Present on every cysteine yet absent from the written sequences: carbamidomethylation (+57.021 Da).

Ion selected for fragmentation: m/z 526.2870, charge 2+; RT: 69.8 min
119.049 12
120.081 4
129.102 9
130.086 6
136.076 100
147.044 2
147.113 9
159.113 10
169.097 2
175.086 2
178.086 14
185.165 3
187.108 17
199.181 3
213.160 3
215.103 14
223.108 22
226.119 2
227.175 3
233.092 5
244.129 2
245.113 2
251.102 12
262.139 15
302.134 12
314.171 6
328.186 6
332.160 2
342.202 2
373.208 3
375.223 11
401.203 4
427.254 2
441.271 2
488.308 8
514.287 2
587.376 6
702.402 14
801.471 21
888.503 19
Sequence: YSVDVLLDK (99%)
Modifications: none
Chemical formula: C48H78N10O16
Precursor mass error: -0.3 ppm
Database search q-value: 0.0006
Protein: 60S ribosomal protein L27 (Bma-rpl-27, A0A0J9Y3Y9)
Residues the ladder does not order: none
Assignments: {"y1": 147.113, "y2": 262.139, "y3": 375.223, "y4": 488.308, "y5": 587.376, "y6": 702.402, "y7": 801.471, "y8": 888.503, "b2": 251.102, "y1-H2O": 129.102, "y1-NH3": 130.086, "y2-H2O": 244.129, "y2-NH3": 245.113, "b2-H2O": 233.092, "b3-H2O": 332.160, "a2": 223.108, "int(SV-CO)": 159.113, "int(SV-H2O)": 169.097, "int(VL-CO)": 185.165, "int(SV)": 187.108, "int(LL-CO)": 199.181, "int(VL)": 213.160, "int(VD)": 215.103, "int(LL)": 227.175, "int(SVD)": 302.134, "int(VDV)": 314.171, "int(DVL)": 328.186, "int(LLD)": 342.202, "int(SVDV)": 401.203, "int(VDVL)": 427.254, "int(DVLL)": 441.271, "imm. Y": 136.076}

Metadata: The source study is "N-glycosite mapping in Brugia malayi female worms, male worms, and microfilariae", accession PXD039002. Sample species: Brugia malayi. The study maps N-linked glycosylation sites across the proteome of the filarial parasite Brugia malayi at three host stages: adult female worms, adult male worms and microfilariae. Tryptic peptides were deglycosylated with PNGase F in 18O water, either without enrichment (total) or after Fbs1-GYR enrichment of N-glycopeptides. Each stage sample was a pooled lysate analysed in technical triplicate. Sample conditions: material: microfilariae; time: microfilariae; treatment: PNGase F deglycosylation in 18O water; extract: total tryptic peptides (no enrichment). Proteins were digested with trypsin. Mass spectrometer: Q Exactive. Fragmentation method: HCD.